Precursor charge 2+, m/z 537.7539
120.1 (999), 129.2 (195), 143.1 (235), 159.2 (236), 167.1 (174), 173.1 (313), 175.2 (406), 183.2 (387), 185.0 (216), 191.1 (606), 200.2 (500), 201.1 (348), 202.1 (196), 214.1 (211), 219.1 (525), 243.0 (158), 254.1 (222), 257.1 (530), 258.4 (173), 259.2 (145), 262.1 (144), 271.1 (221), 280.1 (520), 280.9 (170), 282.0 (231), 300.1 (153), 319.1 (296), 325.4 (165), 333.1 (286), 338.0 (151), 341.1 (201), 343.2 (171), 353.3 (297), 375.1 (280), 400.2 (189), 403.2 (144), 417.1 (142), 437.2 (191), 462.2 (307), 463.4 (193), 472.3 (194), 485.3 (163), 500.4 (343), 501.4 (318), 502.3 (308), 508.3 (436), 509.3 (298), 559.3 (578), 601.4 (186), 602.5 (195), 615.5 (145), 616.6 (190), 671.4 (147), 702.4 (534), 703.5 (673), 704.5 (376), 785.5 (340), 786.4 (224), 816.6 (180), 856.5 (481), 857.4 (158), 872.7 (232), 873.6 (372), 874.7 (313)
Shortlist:
1. FAANYAFDR	confident, 99%
Theoretical neutral mass: 1073.4930 Da; Mass error: +0.2 ppm; Cleavages seen: 5 of 8; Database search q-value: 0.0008; Observed mass: 1073.493 Da; Residues whose order the peaks leave open: F1-A2, A3-N4, F7-D8
Peak identities: {"y1": 175.2, "a2": 191.1, "b2": 219.1, "y3": 437.2, "y4": 508.3, "y5": 671.4, "y6 or b7": 785.5, "y7": 856.5, "y7 M+1": 857.4}

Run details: The sample is from Methylorubrum extorquens PA1. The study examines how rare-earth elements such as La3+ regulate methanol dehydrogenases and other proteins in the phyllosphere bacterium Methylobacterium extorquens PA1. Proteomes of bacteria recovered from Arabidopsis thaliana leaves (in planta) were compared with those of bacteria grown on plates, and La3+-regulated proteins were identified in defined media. The sample: strain: PA1; material: bacterial cells. The peptides come from proteins digested with trypsin. Data were collected with HCD fragmentation on Orbitrap Fusion. Fragment masses are of low resolution, good to about 0.5 m/z.